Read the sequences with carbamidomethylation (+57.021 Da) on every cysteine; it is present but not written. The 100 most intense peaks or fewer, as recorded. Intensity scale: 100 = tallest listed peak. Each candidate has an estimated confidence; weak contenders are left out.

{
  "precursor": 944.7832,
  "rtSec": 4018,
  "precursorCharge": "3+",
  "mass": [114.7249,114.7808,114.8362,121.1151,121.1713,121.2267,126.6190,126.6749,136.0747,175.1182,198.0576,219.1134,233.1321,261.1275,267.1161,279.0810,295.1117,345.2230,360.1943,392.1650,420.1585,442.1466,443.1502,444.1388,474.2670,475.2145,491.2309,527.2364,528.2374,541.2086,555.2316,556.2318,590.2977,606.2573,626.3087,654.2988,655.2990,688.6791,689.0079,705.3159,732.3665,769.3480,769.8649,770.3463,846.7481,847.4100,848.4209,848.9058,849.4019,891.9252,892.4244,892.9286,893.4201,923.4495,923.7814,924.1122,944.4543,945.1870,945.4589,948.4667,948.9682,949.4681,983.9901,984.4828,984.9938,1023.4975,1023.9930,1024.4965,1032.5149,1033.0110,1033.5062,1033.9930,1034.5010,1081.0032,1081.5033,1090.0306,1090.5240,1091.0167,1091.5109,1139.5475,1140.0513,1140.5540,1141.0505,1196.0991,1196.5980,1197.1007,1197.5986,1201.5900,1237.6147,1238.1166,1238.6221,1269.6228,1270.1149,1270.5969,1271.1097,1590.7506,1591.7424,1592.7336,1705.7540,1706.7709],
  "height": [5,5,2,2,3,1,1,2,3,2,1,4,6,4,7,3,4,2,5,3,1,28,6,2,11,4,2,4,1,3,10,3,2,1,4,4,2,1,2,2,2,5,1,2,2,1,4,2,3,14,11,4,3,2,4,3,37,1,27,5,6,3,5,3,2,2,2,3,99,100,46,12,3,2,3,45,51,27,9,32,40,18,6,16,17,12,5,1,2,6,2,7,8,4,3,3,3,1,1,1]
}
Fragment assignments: 175.1182 = y1 +R; 345.2230 = y3 +GL; 474.2670 = y4 +E; 849.4019 = y7 +PYD; 848.4209 = y16++; 891.9252 = y17++ +S; 948.4667 = y18++ +I; 983.9901 = y19++ +A; 1032.5149 = y20++ +P; 1090.0306 = y21++ +D; 1139.5475 = y22++ +V; 1196.0991 = y23++ +I; 1269.6228 = y24++ +M[Oxidation]; 846.7481 = y24+++; 295.1117 = b2 +YM; 442.1466 = b3 +M[Oxidation]; 555.2316 = b4 +I; 654.2988 = b5 +V; 1237.6147 = y10-H2O; 1590.7506 = y15-H2O; 1023.4975 = y20-H2O++; 1081.0032 = y21-H2O++; 491.2309 = b4-CH4SO; 590.2977 = b5-CH4SO; 267.1161 = a2; 527.2364 = a4; 626.3087 = a5; 923.4495 = prec-CH4SO+++; 233.1321 = int M[Oxidation]I-CO; 261.1275 = int M[Oxidation]I; 279.0810 = int MM[Oxidation]; 360.1943 = int M[Oxidation]IV; 392.1650 = int MM[Oxidation]I; 136.0747 = imm(Y); 443.1502 = b3 13C; 528.2374 = a4 13C; 556.2318 = b4 13C; 655.2990 = b5 13C; 892.4244 = y17++ 13C; 892.9286 = y17++ 13C2; 923.7814 = prec-CH4SO+++ 13C; 924.1122 = prec-CH4SO+++ 13C2; 948.9682 = y18++ 13C; 949.4681 = y18++ 13C2; 1023.9930 = y20-H2O++ 13C; 1024.4965 = y20-H2O++ 13C2; 1033.0110 = y20++ 13C; 1033.5062 = y20++ 13C2; 1081.5033 = y21-H2O++ 13C; 1090.5240 = y21++ 13C; 1091.0167 = y21++ 13C2; 1091.5109 = y21++ 13C3; 1140.0513 = y22++ 13C; 1140.5540 = y22++ 13C2; 1141.0505 = y22++ 13C3; 1196.5980 = y23++ 13C; 1197.1007 = y23++ 13C2; 1197.5986 = y23++ 13C3; 1238.6221 = y10-H2O 13C; 1270.1149 = y24++ 13C; 1591.7424 = y15-H2O 13C; 1592.7336 = y15-H2O 13C2
Likeliest peptide: YMM[Oxidation]IVDPAISSAGPAGSYRPYDEGLR 99%
Precursor error: +0.7 ppm
Matched intensity: 82%
Backbone bonds with an ion: 13 of 25
Protein match: Lysosomal alpha-glucosidase (Gaa, P70699)
Location: 438-463

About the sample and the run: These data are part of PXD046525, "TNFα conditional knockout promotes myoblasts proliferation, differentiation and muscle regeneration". The biological material was derived from Mus musculus. Sample details: material: primary myoblasts; genotype: floxed control (Tnf flox); time: 2 days differentiation; extract: cytoplasmic protein fraction. Proteins were cut into peptides with trypsin. The fragmentation method was HCD, and the measurements were made on Orbitrap Exploris 480.